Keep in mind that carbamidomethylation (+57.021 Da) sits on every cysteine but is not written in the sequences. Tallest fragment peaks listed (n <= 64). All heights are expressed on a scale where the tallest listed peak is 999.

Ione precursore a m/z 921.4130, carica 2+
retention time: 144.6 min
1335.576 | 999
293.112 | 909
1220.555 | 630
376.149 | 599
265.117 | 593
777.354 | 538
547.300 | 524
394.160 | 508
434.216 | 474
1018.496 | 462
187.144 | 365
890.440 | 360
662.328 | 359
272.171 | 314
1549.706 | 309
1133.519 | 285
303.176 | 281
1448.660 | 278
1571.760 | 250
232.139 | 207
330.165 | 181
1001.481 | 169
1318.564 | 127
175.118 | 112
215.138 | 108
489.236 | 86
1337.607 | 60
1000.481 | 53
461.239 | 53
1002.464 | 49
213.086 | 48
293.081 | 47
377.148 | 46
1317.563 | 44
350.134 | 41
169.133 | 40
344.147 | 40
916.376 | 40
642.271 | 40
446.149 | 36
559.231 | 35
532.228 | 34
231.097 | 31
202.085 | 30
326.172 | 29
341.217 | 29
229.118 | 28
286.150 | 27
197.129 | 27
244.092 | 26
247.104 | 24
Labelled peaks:
175.12	y1
232.14	y2
303.18	y3
434.22	y4
547.30	y5
662.33	y6
777.35	y7
890.44	y8
1018.50	y9
1133.52	y10
1220.56	y11
1335.58	y12
1448.66	y13
1549.71	y14
293.11	b2
394.16	b3
286.15	y3-NH3
1000.48	y9-H2O
1317.56	y12-H2O
1318.56	y12-NH3
376.15	b3-H2O
489.24	b4-H2O
265.12	a2
187.14	int(TI-CO)
197.13	int(TI-H2O)
213.09	int(ET-H2O)
215.14	int(TI)
229.12	int(ID)
231.10	int(ET)
244.09	int(DQ)
330.17	int(TID)
344.15	int(IDD)
446.15	int(DSDQ)
Plausible peptides:
1. YETIDSDQIDDIMAGR: 99%
Molecular formula: C76H120N20O31S; Theoretical neutral mass: 1840.8149 Da; Error: -1.9 ppm; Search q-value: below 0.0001; From protein: ATP-dependent zinc metalloprotease FtsH (ftsH, Q9HV48); Species: Pseudomonas aeruginosa

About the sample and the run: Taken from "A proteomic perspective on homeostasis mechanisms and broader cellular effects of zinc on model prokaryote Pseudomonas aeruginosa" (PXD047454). Biological source: Pseudomonas aeruginosa PAO1. The peptides come from proteins digested with trypsin. Data were collected on Q Exactive.